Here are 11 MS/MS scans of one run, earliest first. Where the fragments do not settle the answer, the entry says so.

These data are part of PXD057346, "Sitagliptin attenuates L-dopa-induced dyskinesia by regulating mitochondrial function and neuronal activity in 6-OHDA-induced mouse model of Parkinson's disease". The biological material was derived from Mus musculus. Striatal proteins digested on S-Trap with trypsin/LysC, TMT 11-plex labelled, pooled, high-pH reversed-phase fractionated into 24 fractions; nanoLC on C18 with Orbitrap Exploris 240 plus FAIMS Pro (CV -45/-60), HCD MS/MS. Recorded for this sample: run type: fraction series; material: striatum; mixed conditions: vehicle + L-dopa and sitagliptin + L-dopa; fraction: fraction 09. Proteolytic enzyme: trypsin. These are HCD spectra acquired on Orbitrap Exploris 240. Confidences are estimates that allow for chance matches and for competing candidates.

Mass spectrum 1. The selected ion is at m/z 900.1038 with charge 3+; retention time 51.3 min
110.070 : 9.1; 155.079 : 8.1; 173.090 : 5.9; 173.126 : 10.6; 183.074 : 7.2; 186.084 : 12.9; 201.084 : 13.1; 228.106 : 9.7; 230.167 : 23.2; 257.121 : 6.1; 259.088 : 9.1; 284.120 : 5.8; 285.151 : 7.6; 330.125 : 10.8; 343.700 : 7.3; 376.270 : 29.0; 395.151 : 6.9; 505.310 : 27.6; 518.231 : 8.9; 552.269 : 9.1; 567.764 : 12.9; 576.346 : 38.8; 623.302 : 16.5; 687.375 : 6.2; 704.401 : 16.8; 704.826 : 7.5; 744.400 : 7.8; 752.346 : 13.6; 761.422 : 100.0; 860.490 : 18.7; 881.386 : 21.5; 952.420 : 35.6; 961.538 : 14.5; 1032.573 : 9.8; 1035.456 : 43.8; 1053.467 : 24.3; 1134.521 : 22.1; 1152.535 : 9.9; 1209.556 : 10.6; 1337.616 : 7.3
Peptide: VTVDHAEEATVGQAEEATVGQAEK[TMT6plex] (confident, 99%)
Monoisotopic mass: 2697.3296 Da
Bonds covered: 18 of 23
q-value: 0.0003
Protein: A-kinase anchor protein 5 (Akap5, D3YVF0)
Neutral mass: 2697.290 Da
Assigned peaks:
| m/z | ion |
|---|---|
| 376.270 | y1+ |
| 505.310 | y2+ |
| 576.346 | y3+ |
| 704.401 | y4+ |
| 761.422 | y5+ |
| 860.490 | y6+ |
| 961.538 | y7+ |
| 1032.573 | y8+ |
| 552.269 | b5+ |
| 623.302 | b6+ |
| 752.346 | b7+ |
| 881.386 | b8+ |
| 952.420 | b9+ |
| 1053.467 | b10+ |
| 1152.535 | b11+ |
| 1209.556 | b12+ |
| 1337.616 | b13+ |
| 704.826 | b14++ |
| 687.375 | y4-NH3+ |
| 343.700 | y4-H2O++ |
| 744.400 | y5-NH3+ |
| 1035.456 | b10-H2O+ |
| 518.231 | b10-H2O++ |
| 1134.521 | b11-H2O+ |
| 567.764 | b11-H2O++ |
| 173.126 | a2+ |
| 155.079 | int(AT-H2O) |
| 173.090 | int(AT) |
| 183.074 | int(AE-H2O) |
| 186.084 | int(GQ) |
| 201.084 | int(AE) |
| 257.121 | int(GQA) |
| 259.088 | int(EE) |
| 285.151 | int(VGQ) |
| 330.125 | int(AEE) |
| 110.070 | imm H |
| 230.167 | tag ion |

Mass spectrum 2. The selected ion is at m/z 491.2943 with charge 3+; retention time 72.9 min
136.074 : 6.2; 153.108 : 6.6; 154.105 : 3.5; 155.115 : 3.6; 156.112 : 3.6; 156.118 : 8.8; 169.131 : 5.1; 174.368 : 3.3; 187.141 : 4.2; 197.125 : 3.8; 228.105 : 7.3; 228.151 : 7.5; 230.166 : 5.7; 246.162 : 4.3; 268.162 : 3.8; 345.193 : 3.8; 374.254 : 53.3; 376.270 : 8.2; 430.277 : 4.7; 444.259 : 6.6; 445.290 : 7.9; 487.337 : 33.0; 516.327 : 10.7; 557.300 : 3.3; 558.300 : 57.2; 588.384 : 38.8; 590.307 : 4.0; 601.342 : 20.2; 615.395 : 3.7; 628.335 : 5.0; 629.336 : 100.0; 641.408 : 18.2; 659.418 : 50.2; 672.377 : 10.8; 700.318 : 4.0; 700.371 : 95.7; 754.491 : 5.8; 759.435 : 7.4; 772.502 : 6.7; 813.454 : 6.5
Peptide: [TMT6plex]-DQLNITLS[Dehydrated]K[TMT6plex] (tentative, 60%); alternatively [TMT6plex]-DQLNIT[Dehydrated]LSK[TMT6plex] (doubtful, 30%)
These differ only in where the modification sits.
Protein: Intermembrane lipid transfer protein VPS13A (Vps13a, Q5H8C4)
Neutral mass: 1470.861 Da
Assigned peaks (best match):
| m/z | ion |
|---|---|
| 376.270 | y1+ |
| 445.290 | y2+ |
| 659.418 | y4+ |
| 772.502 | y5+ |
| 345.193 | b1+ |
| 700.371 | b4+ |
| 813.454 | b5+ |
| 641.408 | y4-H2O+ |
| 754.491 | y5-H2O+ |
| 672.377 | a4+ |
| 230.166 | tag ion |

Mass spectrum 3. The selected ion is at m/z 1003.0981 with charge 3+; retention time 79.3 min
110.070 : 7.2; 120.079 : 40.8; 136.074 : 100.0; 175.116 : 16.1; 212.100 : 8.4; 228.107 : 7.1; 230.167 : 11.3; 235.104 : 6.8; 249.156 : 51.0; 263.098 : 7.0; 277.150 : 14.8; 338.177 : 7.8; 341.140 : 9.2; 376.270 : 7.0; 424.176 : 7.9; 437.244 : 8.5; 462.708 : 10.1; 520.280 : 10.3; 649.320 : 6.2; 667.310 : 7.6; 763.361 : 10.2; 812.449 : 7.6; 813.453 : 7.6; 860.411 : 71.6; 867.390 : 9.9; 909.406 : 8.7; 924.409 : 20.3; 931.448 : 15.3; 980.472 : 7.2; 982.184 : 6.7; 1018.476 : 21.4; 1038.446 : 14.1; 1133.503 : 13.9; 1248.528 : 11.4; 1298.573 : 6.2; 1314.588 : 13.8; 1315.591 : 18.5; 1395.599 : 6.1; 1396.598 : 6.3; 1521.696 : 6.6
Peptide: YLENQTFRFDYAFDDSAPNEM[Oxidation]VYR (fairly confident, 85%)
Monoisotopic mass: 3006.3130 Da
Bonds covered: 6 of 23
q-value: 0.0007
Protein: Kinesin-like protein KIF2A (Kif2a, P28740)
Neutral mass: 3006.272 Da
Assigned peaks:
| m/z | ion |
|---|---|
| 175.116 | y1+ |
| 338.177 | y2+ |
| 437.244 | y3+ |
| 924.409 | y7+ |
| 462.708 | y7++ |
| 277.150 | b2+ |
| 1314.588 | b10+ |
| 520.280 | y4-CH4SO+ |
| 649.320 | y5-CH4SO+ |
| 763.361 | y6-CH4SO+ |
| 860.411 | y7-CH4SO+ |
| 931.448 | y8-CH4SO+ |
| 1018.476 | y9-CH4SO+ |
| 1133.503 | y10-CH4SO+ |
| 1248.528 | y11-CH4SO+ |
| 1395.599 | y12-CH4SO+ |
| 249.156 | a2+ |
| 212.100 | int(PN) |
| 235.104 | int(YA) |
| 263.098 | int(FD) |
| 341.140 | int(PNE) |
| 120.079 | imm F |
| 136.074 | imm Y |
| 1315.591 | b10+ iso1 |
| 1396.598 | y12-CH4SO+ iso1 |

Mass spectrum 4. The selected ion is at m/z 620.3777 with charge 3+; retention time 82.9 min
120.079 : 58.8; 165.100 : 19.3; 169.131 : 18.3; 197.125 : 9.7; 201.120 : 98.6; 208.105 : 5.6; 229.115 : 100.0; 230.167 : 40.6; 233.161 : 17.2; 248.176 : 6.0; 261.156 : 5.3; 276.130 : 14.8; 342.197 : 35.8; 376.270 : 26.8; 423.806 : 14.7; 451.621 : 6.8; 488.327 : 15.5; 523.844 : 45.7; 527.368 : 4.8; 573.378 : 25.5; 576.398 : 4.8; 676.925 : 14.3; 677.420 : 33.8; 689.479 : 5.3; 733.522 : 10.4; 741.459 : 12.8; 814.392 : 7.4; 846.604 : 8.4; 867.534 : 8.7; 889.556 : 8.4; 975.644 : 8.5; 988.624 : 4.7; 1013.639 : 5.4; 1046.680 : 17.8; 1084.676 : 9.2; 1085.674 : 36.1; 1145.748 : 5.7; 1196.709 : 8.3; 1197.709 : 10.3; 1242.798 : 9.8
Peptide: DLLFQPVAELK[TMT6plex]K[TMT6plex] (confident, 99%)
Monoisotopic mass: 1858.1334 Da
Bonds covered: 9 of 11
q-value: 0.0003
Protein: ATP-dependent 6-phosphofructokinase, platelet type (Pfkp, Q9WUA3)
Neutral mass: 1858.111 Da
Assigned peaks:
| m/z | ion |
|---|---|
| 376.270 | y1+ |
| 733.522 | y2+ |
| 846.604 | y3+ |
| 423.806 | y3++ |
| 975.644 | y4+ |
| 488.327 | y4++ |
| 1046.680 | y5+ |
| 523.844 | y5++ |
| 1145.748 | y6+ |
| 573.378 | y6++ |
| 1242.798 | y7+ |
| 229.115 | b2+ |
| 342.197 | b3+ |
| 676.925 | y8-H2O++ |
| 677.420 | y8-NH3++ |
| 201.120 | a2+ |
| 169.131 | int(PV-CO) |
| 197.125 | int(PV) |
| 233.161 | int(LF-CO) |
| 261.156 | int(LF) |
| 276.130 | int(FQ) |
| 867.534 | int(PVAELK[TMT6plex]) |
| 120.079 | imm F |
| 230.167 | tag ion |

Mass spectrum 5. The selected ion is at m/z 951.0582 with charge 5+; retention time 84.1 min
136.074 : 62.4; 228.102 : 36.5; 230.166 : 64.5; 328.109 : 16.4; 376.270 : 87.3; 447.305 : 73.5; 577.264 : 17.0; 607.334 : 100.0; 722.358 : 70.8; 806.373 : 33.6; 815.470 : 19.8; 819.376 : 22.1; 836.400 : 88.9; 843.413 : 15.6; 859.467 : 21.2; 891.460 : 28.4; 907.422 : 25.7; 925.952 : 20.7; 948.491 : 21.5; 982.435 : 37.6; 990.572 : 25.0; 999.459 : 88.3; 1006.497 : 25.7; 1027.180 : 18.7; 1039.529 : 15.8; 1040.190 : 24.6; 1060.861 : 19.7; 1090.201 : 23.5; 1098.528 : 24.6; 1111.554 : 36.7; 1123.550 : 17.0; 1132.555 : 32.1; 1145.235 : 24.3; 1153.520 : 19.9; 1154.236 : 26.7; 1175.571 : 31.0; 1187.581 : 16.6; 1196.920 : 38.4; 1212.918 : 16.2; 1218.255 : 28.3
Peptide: [TMT6plex]-FQGEDTVM[Oxidation]IASK[TMT6plex]PYAFDR[Deamidated]VFQSSTSQEQVYNDC[Carbamidomethyl]AK[TMT6plex] (doubtful, 10%); alternatively [TMT6plex]-FQGEDTVM[Oxidation]IASK[TMT6plex]PYAFDRVFQSSTSQ[Deamidated]EQVYNDC[Carbamidomethyl]AK[TMT6plex] (doubtful, 5%); alternatively [TMT6plex]-FQGEDTVM[Oxidation]IASK[TMT6plex]PYAFDRVFQ[Deamidated]SSTSQEQVYNDC[Carbamidomethyl]AK[TMT6plex] (doubtful, 5%); alternatively [TMT6plex]-FQGEDTVM[Oxidation]IASK[TMT6plex]PYAFDRVFQSSTSQEQ[Deamidated]VYNDC[Carbamidomethyl]AK[TMT6plex] (doubtful, 5%)
These differ only in where the modification sits.
Neutral mass: 4750.255 Da
Assigned peaks (best match):
| m/z | ion |
|---|---|
| 376.270 | y1+ |
| 447.305 | y2+ |
| 607.334 | y3+ |
| 722.358 | y4+ |
| 836.400 | y5+ |
| 999.459 | y6+ |
| 1098.528 | y7+ |
| 806.373 | b5+ |
| 907.422 | b6+ |
| 1006.497 | b7+ |
| 1153.520 | b8+ |
| 891.460 | b12++ |
| 1090.201 | b25+++ |
| 819.376 | y5-NH3+ |
| 982.435 | y6-NH3+ |
| 136.074 | imm Y |
| 230.166 | tag ion |

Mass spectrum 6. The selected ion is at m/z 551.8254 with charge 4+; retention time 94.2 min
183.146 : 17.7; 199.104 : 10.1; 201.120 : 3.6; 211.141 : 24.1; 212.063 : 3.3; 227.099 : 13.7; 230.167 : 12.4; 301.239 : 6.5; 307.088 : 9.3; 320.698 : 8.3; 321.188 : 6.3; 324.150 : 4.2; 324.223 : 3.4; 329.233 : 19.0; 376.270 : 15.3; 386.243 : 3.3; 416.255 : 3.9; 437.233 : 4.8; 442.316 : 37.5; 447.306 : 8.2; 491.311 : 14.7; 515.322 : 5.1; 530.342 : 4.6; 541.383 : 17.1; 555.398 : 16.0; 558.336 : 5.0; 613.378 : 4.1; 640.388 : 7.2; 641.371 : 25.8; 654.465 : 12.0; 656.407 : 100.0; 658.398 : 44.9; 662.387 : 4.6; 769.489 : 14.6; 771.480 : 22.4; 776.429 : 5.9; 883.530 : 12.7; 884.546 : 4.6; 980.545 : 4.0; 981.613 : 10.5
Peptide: [TMT6plex]-VLVDINNPEPLIQT[Dehydrated]AK[TMT6plex] (fairly confident, 90%)
Monoisotopic mass: 2203.2982 Da
Bonds covered: 12 of 15
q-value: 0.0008
Protein: T-complex protein 1 subunit epsilon (Cct5, P80316)
Neutral mass: 2203.272 Da
Assigned peaks:
| m/z | ion |
|---|---|
| 376.270 | y1+ |
| 447.306 | y2+ |
| 530.342 | y3+ |
| 658.398 | y4+ |
| 771.480 | y5+ |
| 386.243 | y5++ |
| 981.613 | y7+ |
| 491.311 | y7++ |
| 329.233 | b1+ |
| 442.316 | b2+ |
| 541.383 | b3+ |
| 656.407 | b4+ |
| 769.489 | b5+ |
| 883.530 | b6+ |
| 640.388 | y4-H2O+ |
| 641.371 | y4-NH3+ |
| 320.698 | y4-H2O++ |
| 321.188 | y4-NH3++ |
| 980.545 | b7-NH3+ |
| 301.239 | a1+ |
| 183.146 | int(PL-CO) |
| 199.104 | int(PE-CO) |
| 211.141 | int(PL) |
| 227.099 | int(PE) |
| 324.150 | int(PEP) |
| 324.223 | int(PLI) |
| 437.233 | int(PEPL) |
| 230.167 | tag ion |

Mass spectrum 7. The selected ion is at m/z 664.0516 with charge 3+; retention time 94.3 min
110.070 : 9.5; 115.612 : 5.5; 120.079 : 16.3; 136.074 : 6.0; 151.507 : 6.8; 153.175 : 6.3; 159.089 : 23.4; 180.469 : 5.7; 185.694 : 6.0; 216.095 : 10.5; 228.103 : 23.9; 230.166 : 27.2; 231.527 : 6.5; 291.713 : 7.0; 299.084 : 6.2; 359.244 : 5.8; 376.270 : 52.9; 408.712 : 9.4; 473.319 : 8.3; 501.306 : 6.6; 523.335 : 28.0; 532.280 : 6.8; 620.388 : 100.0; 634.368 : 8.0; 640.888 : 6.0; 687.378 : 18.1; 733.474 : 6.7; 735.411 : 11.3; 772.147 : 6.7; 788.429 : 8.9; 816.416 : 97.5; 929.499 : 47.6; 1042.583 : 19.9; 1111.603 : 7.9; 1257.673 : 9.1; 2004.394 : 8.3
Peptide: [TMT6plex]-K[Succinyl]TQEILSQLPFK[TMT6plex] (fairly confident, 90%)
Monoisotopic mass: 1989.1552 Da
Bonds covered: 8 of 11
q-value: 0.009
Protein: Glutaredoxin-1 (Glrx, Q9QUH0)
Neutral mass: 1989.133 Da
Assigned peaks:
| m/z | ion |
|---|---|
| 376.270 | y1+ |
| 523.335 | y2+ |
| 620.388 | y3+ |
| 733.474 | y4+ |
| 687.378 | b3+ |
| 816.416 | b4+ |
| 408.712 | b4++ |
| 929.499 | b5+ |
| 1042.583 | b6+ |
| 1257.673 | b8+ |
| 359.244 | y1-NH3+ |
| 1111.603 | b7-H2O+ |
| 788.429 | a4+ |
| 216.095 | int(SQ) |
| 120.079 | imm F |
| 230.166 | tag ion |

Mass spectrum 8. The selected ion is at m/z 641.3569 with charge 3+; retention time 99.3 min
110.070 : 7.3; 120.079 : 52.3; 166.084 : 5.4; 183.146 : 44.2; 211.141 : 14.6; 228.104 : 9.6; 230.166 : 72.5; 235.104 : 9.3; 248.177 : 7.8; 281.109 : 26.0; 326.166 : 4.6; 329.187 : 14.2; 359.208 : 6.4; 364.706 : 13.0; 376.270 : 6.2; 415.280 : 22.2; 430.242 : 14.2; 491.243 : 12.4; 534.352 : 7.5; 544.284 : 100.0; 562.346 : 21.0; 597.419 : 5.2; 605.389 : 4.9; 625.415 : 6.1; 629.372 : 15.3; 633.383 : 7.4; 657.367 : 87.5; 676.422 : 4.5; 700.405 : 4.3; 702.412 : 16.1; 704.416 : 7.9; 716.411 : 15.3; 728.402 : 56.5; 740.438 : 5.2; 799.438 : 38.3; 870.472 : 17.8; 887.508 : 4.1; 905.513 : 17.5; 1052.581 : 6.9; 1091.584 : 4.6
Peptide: [TMT6plex]-EANLAAAFGK[TMT6plex]PIN[Deamidated]F (confident, 98%)
Monoisotopic mass: 1921.0715 Da
Bonds covered: 11 of 13
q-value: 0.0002
Protein: Dihydrolipoyl dehydrogenase, mitochondrial (Dld, O08749)
Neutral mass: 1921.049 Da
Assigned peaks:
| m/z | ion |
|---|---|
| 166.084 | y1+ |
| 281.109 | y2+ |
| 491.243 | y4+ |
| 905.513 | y6+ |
| 1052.581 | y7+ |
| 359.208 | b1+ |
| 430.242 | b2+ |
| 544.284 | b3+ |
| 657.367 | b4+ |
| 728.402 | b5+ |
| 799.438 | b6+ |
| 870.472 | b7+ |
| 716.411 | b10++ |
| 629.372 | a4+ |
| 700.405 | a5+ |
| 183.146 | int(PI-CO) |
| 211.141 | int(PI) |
| 326.166 | int(PIN[Deamidated]) |
| 415.280 | int(GK[TMT6plex]) |
| 562.346 | int(FGK[TMT6plex]) |
| 625.415 | int(GK[TMT6plex]PI) |
| 633.383 | int(AFGK[TMT6plex]) |
| 120.079 | imm F |
| 230.166 | tag ion |

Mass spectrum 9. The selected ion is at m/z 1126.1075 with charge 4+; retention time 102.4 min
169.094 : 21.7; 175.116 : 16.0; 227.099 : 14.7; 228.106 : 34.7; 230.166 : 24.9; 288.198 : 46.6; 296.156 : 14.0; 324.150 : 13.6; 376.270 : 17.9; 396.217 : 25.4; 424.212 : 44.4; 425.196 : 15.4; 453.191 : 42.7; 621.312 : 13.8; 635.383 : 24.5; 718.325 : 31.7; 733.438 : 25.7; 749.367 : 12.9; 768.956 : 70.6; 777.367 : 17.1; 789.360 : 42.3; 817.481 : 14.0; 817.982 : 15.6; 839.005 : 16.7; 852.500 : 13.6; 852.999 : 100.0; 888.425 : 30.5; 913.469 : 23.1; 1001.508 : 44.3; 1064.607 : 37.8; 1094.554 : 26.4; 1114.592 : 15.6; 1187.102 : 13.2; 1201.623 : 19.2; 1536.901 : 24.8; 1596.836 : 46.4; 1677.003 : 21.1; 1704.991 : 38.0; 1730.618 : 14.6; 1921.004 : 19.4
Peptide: [TMT6plex]-K[TMT6plex]RVEFVTFAPAPPTQPPEEPVGAPAVQSILVAGEEDIR selected as M+1 (fairly confident, 90%)
Monoisotopic mass: 4499.4470 Da
Bonds covered: 15 of 37
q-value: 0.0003
Protein: Transmembrane protein 132A (Tmem132a, Q922P8)
Neutral mass: 4500.401 Da (M+1 peak)
Assigned peaks:
| m/z | ion |
|---|---|
| 175.116 | y1+ |
| 288.198 | y2+ |
| 718.325 | y6+ |
| 789.360 | y7+ |
| 888.425 | y8+ |
| 1001.508 | y9+ |
| 1114.592 | y10+ |
| 1201.623 | y11+ |
| 1596.836 | y15+ |
| 1921.004 | y19+ |
| 1187.102 | y23++ |
| 733.438 | b8++ |
| 1536.901 | b9+ |
| 768.956 | b9++ |
| 817.481 | b10++ |
| 1704.991 | b11+ |
| 852.999 | b11++ |
| 1064.607 | b15++ |
| 1677.003 | a11+ |
| 169.094 | int(AP) |
| 227.099 | int(PE) |
| 296.156 | int(PPT) |
| 324.150 | int(PPE) |
| 396.217 | int(PAVQ) |
| 424.212 | int(PPTQ) |
| 453.191 | int(PPEE) |
| 230.166 | tag ion |
| 817.982 | b10++ iso1 |

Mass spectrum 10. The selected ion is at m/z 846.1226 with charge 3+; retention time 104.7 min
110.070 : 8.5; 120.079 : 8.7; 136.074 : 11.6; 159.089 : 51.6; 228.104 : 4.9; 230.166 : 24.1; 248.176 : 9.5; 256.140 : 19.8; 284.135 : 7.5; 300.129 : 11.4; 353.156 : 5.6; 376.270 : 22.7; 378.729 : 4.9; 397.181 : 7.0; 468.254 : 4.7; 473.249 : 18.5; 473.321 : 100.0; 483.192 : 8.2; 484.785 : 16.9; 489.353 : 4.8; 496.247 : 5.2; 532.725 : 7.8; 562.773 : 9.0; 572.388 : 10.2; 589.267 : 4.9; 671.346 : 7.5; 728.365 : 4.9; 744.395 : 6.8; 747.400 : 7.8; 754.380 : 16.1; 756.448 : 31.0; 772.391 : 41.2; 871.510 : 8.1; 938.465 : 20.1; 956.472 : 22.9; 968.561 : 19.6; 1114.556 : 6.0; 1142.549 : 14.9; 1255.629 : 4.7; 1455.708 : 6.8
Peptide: [TMT6plex]-NEPTTPSWLAEIPPW[Oxidation]VPK[TMT6plex] (leaning, 70%); alternatively [TMT6plex]-NEPTTPSWLAEIPP[Oxidation]WVPK[TMT6plex] (doubtful, 5%)
These differ only in where the modification sits.
Neutral mass: 2535.346 Da
Assigned peaks (best match):
| m/z | ion |
|---|---|
| 376.270 | y1+ |
| 473.321 | y2+ |
| 572.388 | y3+ |
| 871.510 | y5+ |
| 968.561 | y6+ |
| 484.785 | y6++ |
| 473.249 | b2+ |
| 671.346 | b4+ |
| 772.391 | b5+ |
| 956.472 | b7+ |
| 1142.549 | b8+ |
| 1255.629 | b9+ |
| 1455.708 | b11+ |
| 756.448 | y4-H2O+ |
| 754.380 | b5-H2O+ |
| 938.465 | b7-H2O+ |
| 744.395 | a5+ |
| 1114.556 | a8+ |
| 300.129 | int(PW[Oxidation]) |
| 397.181 | int(PPW[Oxidation]) |
| 496.247 | int(PPW[Oxidation]V) |
| 159.089 | imm W |
| 230.166 | tag ion |

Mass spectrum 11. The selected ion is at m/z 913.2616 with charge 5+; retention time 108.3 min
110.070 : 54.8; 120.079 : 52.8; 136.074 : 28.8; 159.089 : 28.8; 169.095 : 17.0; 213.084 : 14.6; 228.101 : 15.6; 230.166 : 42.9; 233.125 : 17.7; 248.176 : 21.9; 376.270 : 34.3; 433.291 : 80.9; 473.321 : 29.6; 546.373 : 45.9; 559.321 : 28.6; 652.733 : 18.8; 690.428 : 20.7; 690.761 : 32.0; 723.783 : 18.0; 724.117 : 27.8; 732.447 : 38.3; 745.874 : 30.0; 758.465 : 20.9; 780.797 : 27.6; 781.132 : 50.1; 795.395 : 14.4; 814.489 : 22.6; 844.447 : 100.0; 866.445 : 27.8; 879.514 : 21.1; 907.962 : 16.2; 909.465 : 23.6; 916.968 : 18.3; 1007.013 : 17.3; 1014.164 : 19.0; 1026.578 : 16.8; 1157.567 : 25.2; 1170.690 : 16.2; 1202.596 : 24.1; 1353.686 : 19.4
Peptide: [TMT6plex]-LTDLGDPSEPVHLQTPTLGSDPAATPDLSHNQFFWLGK[TMT6plex] selected as M+2 (fairly confident, 85%)
Monoisotopic mass: 4559.3378 Da
Bonds covered: 14 of 37
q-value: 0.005
Protein: Phospholipase D2 (Pld2, P97813)
Neutral mass: 4561.272 Da (M+2 peak)
Assigned peaks:
| m/z | ion |
|---|---|
| 376.270 | y1+ |
| 433.291 | y2+ |
| 546.373 | y3+ |
| 732.447 | y4+ |
| 879.514 | y5+ |
| 1026.578 | y6+ |
| 909.465 | y13++ |
| 559.321 | b3+ |
| 844.447 | b6+ |
| 1157.567 | b9+ |
| 1353.686 | b11+ |
| 745.874 | b12++ |
| 866.445 | b14++ |
| 916.968 | b15++ |
| 907.962 | b15-H2O++ |
| 1007.013 | b17-H2O++ |
| 169.095 | int(PA) |
| 213.084 | int(DP) |
| 110.070 | imm H |
| 120.079 | imm F |
| 159.089 | imm W |
| 230.166 | tag ion |